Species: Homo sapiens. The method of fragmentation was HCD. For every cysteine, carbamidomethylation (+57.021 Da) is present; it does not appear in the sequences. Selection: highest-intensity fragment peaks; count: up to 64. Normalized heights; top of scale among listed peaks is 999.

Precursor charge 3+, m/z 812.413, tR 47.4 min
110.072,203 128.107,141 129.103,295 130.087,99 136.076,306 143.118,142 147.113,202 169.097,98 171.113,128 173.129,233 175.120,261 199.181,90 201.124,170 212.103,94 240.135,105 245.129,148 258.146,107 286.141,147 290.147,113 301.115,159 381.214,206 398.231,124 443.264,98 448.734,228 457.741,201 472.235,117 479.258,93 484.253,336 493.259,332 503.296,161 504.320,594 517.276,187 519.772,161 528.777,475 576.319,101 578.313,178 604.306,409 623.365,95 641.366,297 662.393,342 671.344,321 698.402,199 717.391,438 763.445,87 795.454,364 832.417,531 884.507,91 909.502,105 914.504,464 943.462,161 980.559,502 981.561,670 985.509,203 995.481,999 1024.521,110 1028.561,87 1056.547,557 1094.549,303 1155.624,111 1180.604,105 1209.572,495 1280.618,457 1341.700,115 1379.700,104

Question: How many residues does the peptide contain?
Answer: Its length is 23 residues.

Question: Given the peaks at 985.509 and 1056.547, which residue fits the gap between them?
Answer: Gap 71.038: alanine (A), residue mass 71.037.

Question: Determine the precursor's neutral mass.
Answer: First m/z − 1.00728, then × 3: 2434.217 Da.

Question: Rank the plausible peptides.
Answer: [Acetyl]-KRGTGGVDTAAVADVYDISNIDR (prob. 0.99)

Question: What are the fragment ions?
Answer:
136.076  Imm-Y
143.118  a1+
171.113  b1+
173.129  internal IS-CO
175.120  y1+
201.124  internal IS
286.141  internal VAD
290.147  y2+
448.734  b9-H2O++
457.741  b9++
484.253  b10-H2O++
493.259  b10++
517.276  y4+
519.772  b11-H2O++
528.777  b11++
578.313  b12++
604.306  y5+
671.344  b14++
698.402  b7+
717.391  y6+
832.417  y7+
985.509  b10+
995.481  y8+
1056.547  b11+
1094.549  y9+
1155.624  b12+
1209.572  y10+
1280.618  y11+
1379.700  y12+
Probably mixed in: GQDIKVPPPLPQFGK (2+, m/z 810.96): y1+ 147.113, b3+ 301.115, y5+ 576.319, b6+ 641.366, y9+ 980.559